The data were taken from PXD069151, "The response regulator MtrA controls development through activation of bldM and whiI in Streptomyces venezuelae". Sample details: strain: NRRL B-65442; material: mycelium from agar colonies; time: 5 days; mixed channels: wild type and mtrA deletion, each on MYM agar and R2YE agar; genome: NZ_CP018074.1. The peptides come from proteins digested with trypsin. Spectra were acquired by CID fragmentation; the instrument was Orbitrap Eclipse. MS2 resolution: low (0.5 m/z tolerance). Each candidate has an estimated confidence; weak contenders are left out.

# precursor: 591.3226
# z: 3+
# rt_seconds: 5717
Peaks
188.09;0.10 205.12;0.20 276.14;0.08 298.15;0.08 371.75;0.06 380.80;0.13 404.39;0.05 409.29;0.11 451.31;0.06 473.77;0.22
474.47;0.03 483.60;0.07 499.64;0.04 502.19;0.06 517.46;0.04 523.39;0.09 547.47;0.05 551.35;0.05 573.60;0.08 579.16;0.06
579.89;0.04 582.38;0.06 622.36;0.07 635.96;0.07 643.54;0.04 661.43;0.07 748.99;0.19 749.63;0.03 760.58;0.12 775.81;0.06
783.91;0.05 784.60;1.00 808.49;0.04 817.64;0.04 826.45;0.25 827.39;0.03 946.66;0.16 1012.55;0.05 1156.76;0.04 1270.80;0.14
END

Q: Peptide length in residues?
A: Residue count: 14.

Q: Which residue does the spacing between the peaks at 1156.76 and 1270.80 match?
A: Gap 114.04: asparagine (N), residue mass 114.04.

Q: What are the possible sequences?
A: [TMTpro]-VLGSVGEPINPEAW - firm

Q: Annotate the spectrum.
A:
m/z 205.12: y1
m/z 276.14: y2
m/z 502.19: y4
m/z 826.45: y7
m/z 1012.55: y9
m/z 404.39: b1
m/z 517.46: b2
m/z 661.43: b4
m/z 760.58: b5
m/z 380.80: b5 2+
m/z 817.64: b6
m/z 409.29: b6 2+
m/z 946.66: b7
m/z 473.77: b7 2+
m/z 1156.76: b9
m/z 579.16: b9 2+
m/z 1270.80: b10
m/z 635.96: b10 2+
m/z 748.99: b12 2+
m/z 784.60: b13 2+
m/z 188.09: y1-NH3
m/z 808.49: y7-H2O
m/z 827.39: y7 isotope

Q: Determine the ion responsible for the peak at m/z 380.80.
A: m/z 380.80 is identified as b5 2+, representing the first 5 residues (VLGSV), charge 2+.